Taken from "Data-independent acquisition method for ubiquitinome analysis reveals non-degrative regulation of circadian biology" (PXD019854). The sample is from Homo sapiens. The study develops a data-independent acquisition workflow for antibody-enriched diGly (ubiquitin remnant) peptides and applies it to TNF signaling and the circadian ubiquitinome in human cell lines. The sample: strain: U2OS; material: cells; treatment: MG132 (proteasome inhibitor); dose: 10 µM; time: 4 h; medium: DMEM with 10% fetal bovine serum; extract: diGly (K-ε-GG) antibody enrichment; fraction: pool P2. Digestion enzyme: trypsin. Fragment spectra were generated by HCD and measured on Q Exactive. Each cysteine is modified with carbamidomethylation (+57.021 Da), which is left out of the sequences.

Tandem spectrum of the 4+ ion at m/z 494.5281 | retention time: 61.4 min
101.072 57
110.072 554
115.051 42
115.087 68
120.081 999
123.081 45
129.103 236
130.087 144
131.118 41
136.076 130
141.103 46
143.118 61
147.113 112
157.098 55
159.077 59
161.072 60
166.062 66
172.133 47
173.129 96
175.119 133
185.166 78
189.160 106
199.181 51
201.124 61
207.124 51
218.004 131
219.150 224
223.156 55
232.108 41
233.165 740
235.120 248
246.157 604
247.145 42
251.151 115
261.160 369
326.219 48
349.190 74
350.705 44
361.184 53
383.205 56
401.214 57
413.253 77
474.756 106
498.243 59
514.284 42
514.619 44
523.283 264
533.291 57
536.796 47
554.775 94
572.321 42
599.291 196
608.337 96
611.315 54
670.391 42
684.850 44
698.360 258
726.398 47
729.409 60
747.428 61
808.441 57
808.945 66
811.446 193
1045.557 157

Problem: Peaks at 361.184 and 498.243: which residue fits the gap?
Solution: That is a gap of 137.059, so it matches histidine (H) (residue mass 137.059).

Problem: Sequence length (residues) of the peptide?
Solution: 17 residues.

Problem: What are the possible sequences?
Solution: IFVGTK[GG]GIPHLVTHDAR [very high]

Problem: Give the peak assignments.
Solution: 110.072 = immonium H; 120.081 = immonium F; 129.103 = internal VG-CO; 157.098 = internal VG; 159.077 = internal GT; 173.129 = internal VT-CO; 175.119 = y1; 201.124 = internal VT; 207.124 = internal PH-CO; 219.150 = internal FV-CO; 223.156 = internal HL-CO; 233.165 = a2; 235.120 = internal PH; 246.157 = y2; 247.145 = internal FV; 251.151 = internal HL; 261.160 = b2; 349.190 = y9+++; 361.184 = y3; 383.205 = internal GTK[GG]-H2O; 401.214 = internal GTK[GG]; 413.253 = internal K[GG]GI; 474.756 = y8++; 498.243 = y4; 523.283 = y9++; 572.321 = y15+++; 599.291 = y5; 608.337 = y11++; 698.360 = y6; 729.409 = y12++; 808.441 = y14++; 808.945 = y14++ 13C; 811.446 = y7; 1045.557 = y9

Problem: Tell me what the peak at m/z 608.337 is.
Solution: The peak at m/z 608.337 belongs to y11++, i.e. the last 11 residues (GIPHLVTHDAR), charge 2+.

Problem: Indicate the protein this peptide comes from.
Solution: Small ribosomal subunit protein eS4, X isoform (RPS4X, P62701), residues 129 to 145.